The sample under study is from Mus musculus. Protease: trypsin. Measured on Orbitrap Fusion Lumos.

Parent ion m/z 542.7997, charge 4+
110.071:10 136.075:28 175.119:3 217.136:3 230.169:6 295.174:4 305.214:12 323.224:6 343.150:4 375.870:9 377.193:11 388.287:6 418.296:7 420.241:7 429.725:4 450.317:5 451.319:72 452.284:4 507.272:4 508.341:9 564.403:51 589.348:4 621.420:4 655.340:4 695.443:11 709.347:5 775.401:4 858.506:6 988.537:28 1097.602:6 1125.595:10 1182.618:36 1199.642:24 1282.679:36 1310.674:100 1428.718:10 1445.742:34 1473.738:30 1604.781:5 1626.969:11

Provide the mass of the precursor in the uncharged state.
It comes to 2167.170 Da, via (m/z − 1.00728) × 4.

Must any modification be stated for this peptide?
Yes. Modification(s): a TMTpro tag on the N-terminus and a TMTpro tag on K13.

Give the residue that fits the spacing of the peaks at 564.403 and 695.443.
Gap 131.040: methionine (M), residue mass 131.040.

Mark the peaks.
451.32 is y1 +K[+304.2071]; 564.40 is y2 +I; 695.44 is y3 +M; 858.51 is y4 +Y; 420.24 is b1 +[+304.2071]-D; 507.27 is b2 +S; 988.54 is b6; 1125.60 is b7 +H; 375.87 is b7(3+); 1182.62 is b8 +G; 1310.67 is b9 +Q; 1473.74 is b10 +Y; 1604.78 is b11 +M; 1097.60 is a7; 1282.68 is a9; 1445.74 is a10; 110.07 is imm H; 136.08 is imm Y; 305.21 is intact tag

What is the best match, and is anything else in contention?
[+304.2071]-DSLRPDHGQYMIK[+304.2071], near certain